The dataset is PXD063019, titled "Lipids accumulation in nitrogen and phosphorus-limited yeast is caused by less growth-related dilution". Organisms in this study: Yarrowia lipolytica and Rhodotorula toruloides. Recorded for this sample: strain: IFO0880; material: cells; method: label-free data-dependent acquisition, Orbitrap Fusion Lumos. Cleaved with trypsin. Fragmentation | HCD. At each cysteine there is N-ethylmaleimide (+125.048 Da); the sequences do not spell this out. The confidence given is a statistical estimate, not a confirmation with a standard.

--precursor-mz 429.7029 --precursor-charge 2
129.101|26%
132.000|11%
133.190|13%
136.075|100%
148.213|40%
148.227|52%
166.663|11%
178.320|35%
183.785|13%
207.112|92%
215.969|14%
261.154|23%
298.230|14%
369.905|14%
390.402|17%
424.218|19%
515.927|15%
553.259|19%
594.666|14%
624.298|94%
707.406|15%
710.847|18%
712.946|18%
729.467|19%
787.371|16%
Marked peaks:
261.154 y2
424.218 y3
553.259 y4
624.298 y5
129.101 y1-H2O
207.112 a2
136.075 Imm-Y
Putative peptide: AYAEYNK
Confidence in the match: 0.99
Alternative assignments: none in contention
Chemical formula: C39H55N9O13; Calculated mass: 857.3919 Da; Matched intensity: 52%